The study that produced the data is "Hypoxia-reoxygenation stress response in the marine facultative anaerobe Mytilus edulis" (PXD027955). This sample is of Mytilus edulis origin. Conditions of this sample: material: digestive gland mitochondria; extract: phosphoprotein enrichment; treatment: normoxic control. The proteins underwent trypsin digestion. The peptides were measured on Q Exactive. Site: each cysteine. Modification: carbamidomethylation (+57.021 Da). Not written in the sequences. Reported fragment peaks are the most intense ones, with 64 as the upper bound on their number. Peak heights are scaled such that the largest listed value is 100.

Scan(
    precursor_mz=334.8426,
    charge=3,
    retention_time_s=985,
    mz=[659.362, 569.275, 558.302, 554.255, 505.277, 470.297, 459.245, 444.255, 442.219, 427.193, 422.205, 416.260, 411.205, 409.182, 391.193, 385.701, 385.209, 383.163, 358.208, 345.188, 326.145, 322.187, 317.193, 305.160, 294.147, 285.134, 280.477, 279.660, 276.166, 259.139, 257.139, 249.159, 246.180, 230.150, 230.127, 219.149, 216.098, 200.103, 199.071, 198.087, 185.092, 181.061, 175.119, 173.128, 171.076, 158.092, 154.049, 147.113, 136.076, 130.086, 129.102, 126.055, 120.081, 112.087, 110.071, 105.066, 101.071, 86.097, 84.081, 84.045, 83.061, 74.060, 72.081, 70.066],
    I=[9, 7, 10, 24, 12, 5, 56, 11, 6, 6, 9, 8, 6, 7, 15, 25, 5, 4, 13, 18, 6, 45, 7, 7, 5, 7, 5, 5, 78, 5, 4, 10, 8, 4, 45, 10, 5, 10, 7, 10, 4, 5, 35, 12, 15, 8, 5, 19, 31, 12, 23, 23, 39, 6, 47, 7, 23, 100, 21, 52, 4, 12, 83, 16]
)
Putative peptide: QSQTVHFR
Confidence in the match: 99%
Not ruled out: none in contention
Calculated mass: 1001.5043 Da
Explained intensity: 49%
Source protein: CD109 (MEDL_2887, A0A8S3PUP2)
Residues: 178-185
Taxon: Mytilus edulis
Residues the ladder does not order: Q1-S2
Assigned peaks:
175.119 → y1+
322.187 → y2+
459.245 → y3+
230.127 → y3++
279.660 → y4++
659.362 → y5+
216.098 → b2+
158.092 → y1-NH3+
305.160 → y2-NH3+
442.219 → y3-NH3+
385.209 → y6-H2O++
385.701 → y6-NH3++
198.087 → b2-H2O+
199.071 → b2-NH3+
326.145 → b3-H2O+
427.193 → b4-H2O+
101.071 → a1+
257.139 → internal-HF-CO
285.134 → internal-HF
72.081 → immonium V
74.060 → immonium T
84.045 → immonium Q-NH3
110.071 → immonium H
112.087 → immonium R-NH3
120.081 → immonium F